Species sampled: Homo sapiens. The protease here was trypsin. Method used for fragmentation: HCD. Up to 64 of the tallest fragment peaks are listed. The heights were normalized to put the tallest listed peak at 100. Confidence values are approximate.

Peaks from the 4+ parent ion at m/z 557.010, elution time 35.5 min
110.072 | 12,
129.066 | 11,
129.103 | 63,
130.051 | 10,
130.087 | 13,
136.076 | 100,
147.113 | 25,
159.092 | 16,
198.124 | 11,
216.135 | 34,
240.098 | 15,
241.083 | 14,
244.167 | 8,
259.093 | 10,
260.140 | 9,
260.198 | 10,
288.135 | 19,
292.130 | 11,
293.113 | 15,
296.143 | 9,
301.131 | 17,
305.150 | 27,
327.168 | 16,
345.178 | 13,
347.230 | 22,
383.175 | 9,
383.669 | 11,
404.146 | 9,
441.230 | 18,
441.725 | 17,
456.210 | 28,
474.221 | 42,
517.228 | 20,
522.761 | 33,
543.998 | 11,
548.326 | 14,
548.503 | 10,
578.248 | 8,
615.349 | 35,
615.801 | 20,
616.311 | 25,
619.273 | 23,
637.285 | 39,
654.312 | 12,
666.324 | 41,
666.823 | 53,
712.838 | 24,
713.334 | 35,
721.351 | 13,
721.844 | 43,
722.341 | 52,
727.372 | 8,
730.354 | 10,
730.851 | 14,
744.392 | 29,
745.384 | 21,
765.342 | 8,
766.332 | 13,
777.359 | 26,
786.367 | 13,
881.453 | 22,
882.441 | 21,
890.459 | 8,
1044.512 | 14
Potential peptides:
1) SKEEYQ(deam)QTWYHEGPNSLK (uncertain)
2) SKEEYQQ(deam)TWYHEGPNSLK (uncertain)
3) SKEEYQQTWYHEGPNSLK via the M+1 peak (outside chance)
Taxon: Homo sapiens
Precursor neutral mass: 2224.011 Da
Fragment assignments, assuming the first:
147.113  y1+
260.198  y2+
347.230  y3+
615.349  y6+
744.392  y7+
881.453  y8+
441.230  y8++
1044.512  y9+
522.761  y9++
615.801  y10++
666.324  y11++
730.354  y12++
713.334  y17+++
216.135  b2+
345.178  b3+
474.221  b4+
637.285  b5+
766.332  b6+
383.669  b6++
129.103  y1-H2O+
130.087  y1-NH3+
727.372  y7-NH3+
721.351  y12-H2O++
721.844  y12-NH3++
786.367  y13-NH3++
198.124  b2-H2O+
327.168  b3-H2O+
456.210  b4-H2O+
619.273  b5-H2O+
241.083  internal-EE-H2O
259.093  internal-EE
260.140  internal-TW-CO
288.135  internal-TW
293.113  internal-EY
301.131  internal-YH
110.072  imm H
136.076  imm Y
159.092  imm W
666.823  y11++ 13C
722.341  y12-NH3++ 13C
730.851  y12++ 13C